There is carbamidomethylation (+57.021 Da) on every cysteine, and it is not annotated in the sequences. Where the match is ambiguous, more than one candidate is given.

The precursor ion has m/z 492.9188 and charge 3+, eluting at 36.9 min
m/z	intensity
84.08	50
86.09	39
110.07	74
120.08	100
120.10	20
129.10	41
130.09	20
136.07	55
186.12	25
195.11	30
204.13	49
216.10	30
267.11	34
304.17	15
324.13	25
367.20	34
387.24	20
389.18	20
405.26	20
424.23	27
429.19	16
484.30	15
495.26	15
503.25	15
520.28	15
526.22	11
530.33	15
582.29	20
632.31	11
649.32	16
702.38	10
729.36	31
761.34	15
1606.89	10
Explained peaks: immonium K-NH3 = 84.08, y2 = 204.13, y3 = 367.20, y7 = 729.36, int SAG = 216.10, y4 = 424.23, y2-H2O = 186.12, y6 = 582.29, y1-NH3 = 130.09, b3-H2O = 387.24, b3 = 405.26, b5 = 649.32, b4-NH3 = 503.25, y5 = 495.26, b4 = 520.28, b5-NH3 = 632.31
Proposed peptide: KYIDEVFSAGYGK 99%
Modified residues: none; Theoretical neutral mass: 1475.7296 Da; Precursor error: +3.3 ppm; Explained intensity: 42%; Residues the ladder does not order: K1-I3, G12-K13

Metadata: Cleaved with trypsin.